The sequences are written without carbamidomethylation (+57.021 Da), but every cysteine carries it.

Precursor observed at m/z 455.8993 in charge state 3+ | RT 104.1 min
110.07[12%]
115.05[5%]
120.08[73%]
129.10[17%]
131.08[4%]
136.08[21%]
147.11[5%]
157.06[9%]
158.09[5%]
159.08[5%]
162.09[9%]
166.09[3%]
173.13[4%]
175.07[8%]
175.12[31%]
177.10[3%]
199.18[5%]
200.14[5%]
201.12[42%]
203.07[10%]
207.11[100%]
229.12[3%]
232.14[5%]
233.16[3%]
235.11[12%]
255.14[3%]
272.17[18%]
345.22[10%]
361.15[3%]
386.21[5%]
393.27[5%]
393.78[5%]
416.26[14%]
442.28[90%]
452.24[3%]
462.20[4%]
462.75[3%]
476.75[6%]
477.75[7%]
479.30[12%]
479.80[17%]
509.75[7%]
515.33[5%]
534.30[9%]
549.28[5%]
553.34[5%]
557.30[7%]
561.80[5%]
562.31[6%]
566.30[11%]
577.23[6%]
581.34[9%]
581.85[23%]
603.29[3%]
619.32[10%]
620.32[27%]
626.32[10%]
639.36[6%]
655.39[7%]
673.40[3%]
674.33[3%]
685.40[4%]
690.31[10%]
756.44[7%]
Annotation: 120.08 -> F immonium, 158.09 -> y1-NH3, 175.12 -> y1, 200.14 -> int AK, 201.12 -> int LD-CO, 207.11 -> a2, 229.12 -> int LD, 235.11 -> b2, 345.22 -> y3, 442.28 -> y4, 452.24 -> y8++, 462.20 -> int DM[Oxidation]AK, 477.75 -> y9-CH4SO++, 509.75 -> y9++, 534.30 -> y10-CH4SO++, 557.30 -> y5, 566.30 -> y10++, 685.40 -> y6, 756.44 -> y7
Proposed sequence: SFLDM[Oxidation]AKDPGLR
Estimated probability: 0.99
Alternative assignments: none
Error: +0.2 ppm; Backbone bonds with an ion: 9 of 11; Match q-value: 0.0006; Measured neutral mass: 1364.676 Da; Stretches of unproven order: S1-F2, G10-L11

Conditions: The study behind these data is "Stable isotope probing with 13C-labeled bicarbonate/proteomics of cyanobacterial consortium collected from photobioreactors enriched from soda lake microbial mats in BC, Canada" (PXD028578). The sample was taken from Phormidium sp. OSCR. Conditions of this sample: material: cell pellet; treatment: 13C-bicarbonate (2% 13C); setting: stirred photobioreactor, 16:8 h light:dark. The proteins underwent trypsin digestion. These are HCD spectra acquired on Q Exactive.